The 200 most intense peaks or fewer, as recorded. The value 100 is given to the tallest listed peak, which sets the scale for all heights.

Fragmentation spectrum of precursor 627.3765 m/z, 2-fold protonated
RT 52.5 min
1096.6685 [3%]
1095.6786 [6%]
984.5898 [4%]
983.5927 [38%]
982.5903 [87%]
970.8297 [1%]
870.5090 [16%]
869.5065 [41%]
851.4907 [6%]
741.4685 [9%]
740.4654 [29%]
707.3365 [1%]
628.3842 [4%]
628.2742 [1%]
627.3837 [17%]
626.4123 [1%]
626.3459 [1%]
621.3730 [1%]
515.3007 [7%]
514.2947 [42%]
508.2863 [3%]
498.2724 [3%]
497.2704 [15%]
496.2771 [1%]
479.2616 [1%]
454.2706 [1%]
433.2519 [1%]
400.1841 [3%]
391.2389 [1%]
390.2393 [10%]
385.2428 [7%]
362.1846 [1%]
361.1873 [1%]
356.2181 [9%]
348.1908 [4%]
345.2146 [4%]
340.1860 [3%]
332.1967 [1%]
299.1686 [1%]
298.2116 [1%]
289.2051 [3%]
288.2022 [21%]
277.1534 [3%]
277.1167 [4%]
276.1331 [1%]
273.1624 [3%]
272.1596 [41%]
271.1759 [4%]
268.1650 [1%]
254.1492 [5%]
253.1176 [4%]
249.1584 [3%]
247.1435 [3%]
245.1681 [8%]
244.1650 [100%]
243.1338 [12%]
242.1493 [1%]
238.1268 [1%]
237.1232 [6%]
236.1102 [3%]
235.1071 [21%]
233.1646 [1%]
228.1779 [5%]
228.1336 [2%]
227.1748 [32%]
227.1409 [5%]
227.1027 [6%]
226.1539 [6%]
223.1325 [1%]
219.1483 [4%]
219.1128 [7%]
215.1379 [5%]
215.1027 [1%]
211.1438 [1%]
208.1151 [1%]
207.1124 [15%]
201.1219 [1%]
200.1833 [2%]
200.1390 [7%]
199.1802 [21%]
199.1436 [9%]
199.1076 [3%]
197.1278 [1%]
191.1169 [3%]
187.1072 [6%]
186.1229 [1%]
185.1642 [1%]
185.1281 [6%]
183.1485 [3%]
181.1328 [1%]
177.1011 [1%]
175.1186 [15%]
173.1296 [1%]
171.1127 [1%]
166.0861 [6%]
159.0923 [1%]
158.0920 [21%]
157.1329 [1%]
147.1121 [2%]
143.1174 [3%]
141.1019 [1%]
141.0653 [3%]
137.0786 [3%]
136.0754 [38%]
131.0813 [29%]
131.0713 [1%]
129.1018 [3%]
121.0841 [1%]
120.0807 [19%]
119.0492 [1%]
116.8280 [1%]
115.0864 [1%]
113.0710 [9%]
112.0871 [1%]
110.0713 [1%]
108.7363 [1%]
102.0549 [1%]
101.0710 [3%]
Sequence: [Carbamidomethyl]-TLLELIPELR
Estimated confidence: probable, 90%
Elemental formula: C57H100N14O17 | Theoretical neutral mass: 1252.7391 Da | Error: -0.5 ppm | Bonds covered: 5 of 9 | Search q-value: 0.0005 | Order not shown by the fragments: E4-E8
Peak assignments: [(102.0549, "Imm-E"), (112.0871, "Imm-R-NH3"), (131.0813, "a1"), (158.0920, "y1-NH3"), (175.1186, "y1"), (183.1485, "internal IP-CO"), (199.1076, "internal PE-CO"), (199.1802, "internal LL-CO"), (200.1833, "internal LL-CO 13C"), (211.1438, "internal IP"), (215.1379, "internal LE-CO"), (227.1027, "internal PE"), (227.1748, "internal LL"), (228.1779, "internal LL 13C"), (243.1338, "internal LE"), (244.1650, "a2"), (245.1681, "a2 13C"), (254.1492, "b2-H2O"), (271.1759, "y2-NH3"), (272.1596, "b2"), (273.1624, "b2 13C"), (288.2022, "y2"), (289.2051, "y2 13C"), (340.1860, "internal IPE"), (356.2181, "internal LLE"), (385.2428, "b3"), (496.2771, "b4-H2O"), (497.2704, "y4-NH3"), (498.2724, "y4-NH3 13C"), (851.4907, "y7-H2O"), (869.5065, "y7"), (870.5090, "y7 13C"), (982.5903, "y8"), (983.5927, "y8 13C"), (984.5898, "y8 13C2"), (1095.6786, "y9")]

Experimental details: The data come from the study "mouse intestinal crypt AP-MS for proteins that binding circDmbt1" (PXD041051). Source organism: Mus musculus. Sample details: material: intestinal crypt protein extract; treatment: circDmbt1 RNA probe pull-down; extract: biotin RNA probe pull-down eluate. For digestion, trypsin was used. How were the spectra acquired? On Q Exactive, using HCD.